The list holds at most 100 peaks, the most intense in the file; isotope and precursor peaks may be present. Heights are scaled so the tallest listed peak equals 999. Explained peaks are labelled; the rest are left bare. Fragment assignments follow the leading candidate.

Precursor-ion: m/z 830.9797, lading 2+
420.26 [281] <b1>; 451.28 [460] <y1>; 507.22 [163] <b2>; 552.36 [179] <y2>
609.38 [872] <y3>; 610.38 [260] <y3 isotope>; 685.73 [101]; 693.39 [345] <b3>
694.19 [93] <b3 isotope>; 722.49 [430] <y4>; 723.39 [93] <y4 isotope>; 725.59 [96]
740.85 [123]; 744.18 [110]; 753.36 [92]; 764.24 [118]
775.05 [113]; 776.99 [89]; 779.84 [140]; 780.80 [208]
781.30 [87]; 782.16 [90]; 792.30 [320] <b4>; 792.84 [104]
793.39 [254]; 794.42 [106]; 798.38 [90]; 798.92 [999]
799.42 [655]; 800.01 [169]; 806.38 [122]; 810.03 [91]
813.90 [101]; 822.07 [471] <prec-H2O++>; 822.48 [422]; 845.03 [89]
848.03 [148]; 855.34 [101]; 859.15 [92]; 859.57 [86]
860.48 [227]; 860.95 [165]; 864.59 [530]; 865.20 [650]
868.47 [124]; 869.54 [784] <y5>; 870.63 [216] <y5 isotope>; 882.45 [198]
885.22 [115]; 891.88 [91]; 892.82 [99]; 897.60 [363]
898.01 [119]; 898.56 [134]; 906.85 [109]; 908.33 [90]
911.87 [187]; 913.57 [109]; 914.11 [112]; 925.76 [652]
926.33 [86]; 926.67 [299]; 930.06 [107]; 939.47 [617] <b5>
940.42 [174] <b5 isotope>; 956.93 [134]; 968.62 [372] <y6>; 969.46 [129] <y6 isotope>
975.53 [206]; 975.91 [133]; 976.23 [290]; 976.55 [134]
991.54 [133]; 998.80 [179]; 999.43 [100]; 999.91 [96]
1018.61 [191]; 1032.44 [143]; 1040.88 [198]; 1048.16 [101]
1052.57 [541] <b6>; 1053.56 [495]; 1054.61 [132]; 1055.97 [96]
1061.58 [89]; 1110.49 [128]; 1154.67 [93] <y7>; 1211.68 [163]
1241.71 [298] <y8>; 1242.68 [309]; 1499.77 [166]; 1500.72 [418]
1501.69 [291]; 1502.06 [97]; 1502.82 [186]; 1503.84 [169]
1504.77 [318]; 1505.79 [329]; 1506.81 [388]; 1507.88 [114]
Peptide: (+304.21)-DSWVFIGTK(+304.21) (99%)
Mods: a TMTpro tag on the N-terminus and a TMTpro tag on K9; Formula: C66[13C]14H123N13[15N]4O20; Monoisotopic mass: 1659.9481 Da; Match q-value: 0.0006; Measured neutral mass: 1659.945 Da; Residues whose order the peaks leave open: none

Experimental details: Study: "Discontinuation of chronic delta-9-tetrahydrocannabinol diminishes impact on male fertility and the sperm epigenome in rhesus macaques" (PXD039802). Organism of origin: Macaca mulatta. Recorded for this sample: run type: fraction series; material: seminal fluid; mixed conditions: pre-THC, moderate THC, heavy THC and post-discontinuation samples plus pooled reference. Protease for the digest: trypsin. Spectra were acquired on Orbitrap Fusion. Expect fragment mass errors of up to 0.5 m/z.